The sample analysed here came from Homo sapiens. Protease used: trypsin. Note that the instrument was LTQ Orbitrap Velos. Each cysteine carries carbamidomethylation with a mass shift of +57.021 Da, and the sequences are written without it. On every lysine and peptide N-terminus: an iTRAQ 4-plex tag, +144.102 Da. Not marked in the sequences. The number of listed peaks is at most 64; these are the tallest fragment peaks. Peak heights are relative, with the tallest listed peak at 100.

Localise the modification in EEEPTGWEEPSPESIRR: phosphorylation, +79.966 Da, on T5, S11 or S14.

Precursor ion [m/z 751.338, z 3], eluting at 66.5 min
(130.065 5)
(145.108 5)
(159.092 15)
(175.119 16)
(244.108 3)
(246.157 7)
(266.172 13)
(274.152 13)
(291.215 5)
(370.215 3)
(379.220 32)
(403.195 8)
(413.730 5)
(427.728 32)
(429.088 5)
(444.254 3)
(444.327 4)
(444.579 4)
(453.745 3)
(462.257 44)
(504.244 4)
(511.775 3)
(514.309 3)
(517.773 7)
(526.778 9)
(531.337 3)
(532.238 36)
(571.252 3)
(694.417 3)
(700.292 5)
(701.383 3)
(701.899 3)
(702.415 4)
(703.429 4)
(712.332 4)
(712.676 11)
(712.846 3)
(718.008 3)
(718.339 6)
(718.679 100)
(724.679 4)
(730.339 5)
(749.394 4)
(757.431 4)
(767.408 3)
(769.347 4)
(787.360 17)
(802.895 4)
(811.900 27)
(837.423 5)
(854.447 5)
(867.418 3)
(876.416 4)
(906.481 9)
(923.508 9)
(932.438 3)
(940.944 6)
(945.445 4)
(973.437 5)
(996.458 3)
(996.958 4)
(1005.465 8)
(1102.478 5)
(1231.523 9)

The residue carrying it is S11: EEEPTGWEEPS(+79.97)PESIRR. Compatible with y4^2 at 266.172, y6^2 at 379.220 and y6 at 757.431: S11. Not compatible: S14. Putting the modification on S11 matches b6 at 787.360, b7 at 973.437 and b9 at 1231.523; putting it on T5 does not.

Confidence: 99%
Interpreted peaks: whole tag = 145.11; immonium W = 159.09; y1 = 175.12; internal GW = 244.11; a1 = 246.16; y4^2 = 266.17; b1 = 274.15; y6-H2O^2 = 370.22; y6^2 = 379.22; b2 = 403.20; y7-H3PO4^2 = 413.73; y8-H3PO4^2 = 462.26; a3 = 504.24; y4-NH3 = 514.31; y9-H3PO4^2 = 526.78; y4 = 531.34; b3 = 532.24; internal PTGWE = 571.25; internal PTGWEE = 700.29; b5-H2O = 712.33; y12-H3PO4^2 = 712.85; p-H3PO4^3 = 718.68; b5 = 730.34; y6 = 757.43; b6-H2O = 769.35; b6 = 787.36; y14-H3PO4^2 = 811.90; y15-H3PO4^2 = 876.42; y8-H3PO4 = 923.51; y16-H3PO4^2 = 940.94; a7 = 945.45; b7 = 973.44; b8 = 1102.48; b9 = 1231.52